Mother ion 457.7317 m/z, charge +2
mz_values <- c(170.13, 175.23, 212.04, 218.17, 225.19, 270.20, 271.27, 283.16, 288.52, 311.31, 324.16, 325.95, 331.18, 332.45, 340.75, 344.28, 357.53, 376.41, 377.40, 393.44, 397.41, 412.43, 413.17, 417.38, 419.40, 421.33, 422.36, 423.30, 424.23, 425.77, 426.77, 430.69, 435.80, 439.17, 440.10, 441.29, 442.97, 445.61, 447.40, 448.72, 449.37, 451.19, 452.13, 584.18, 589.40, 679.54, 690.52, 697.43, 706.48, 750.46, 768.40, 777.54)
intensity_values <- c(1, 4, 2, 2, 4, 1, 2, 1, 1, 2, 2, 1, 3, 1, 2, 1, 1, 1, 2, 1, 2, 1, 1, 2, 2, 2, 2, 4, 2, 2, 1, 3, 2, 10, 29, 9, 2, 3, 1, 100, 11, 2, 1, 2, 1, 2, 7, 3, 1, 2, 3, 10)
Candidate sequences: {"HSTEEIAK": "99%"}
PTMs: none; Molecular formula: C38H63N11O15; Calculated monoisotopic mass: 913.4505 Da; Share of listed intensity explained: 51%; Bonds covered: 5 of 7; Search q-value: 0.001; Protein match: Probable butyrate kinase (buk, A0A1M5ZRY7); Location: 33-40; Stretches of unproven order: T3-E5
Marked peaks: 218.17 y2, 225.19 b2, 331.18 y3, 448.72 precursor-H2O²⁺, 690.52 y6, 697.43 b6, 768.40 b7, 777.54 y7

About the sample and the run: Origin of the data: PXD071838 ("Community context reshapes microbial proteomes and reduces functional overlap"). Seven gut bacterial species were grown in YCFA medium with wheat straw fiber or fructose as single cultures, pairwise cultures and four-member consortia to test how community partners reshape each species' proteome. Cell pellets and culture supernatants were profiled by GeLC-MS/MS or fractionated shotgun proteomics. Enzyme: trypsin. Tandem mass spectra were obtained by CID. Expect fragment mass errors of up to 0.5 m/z.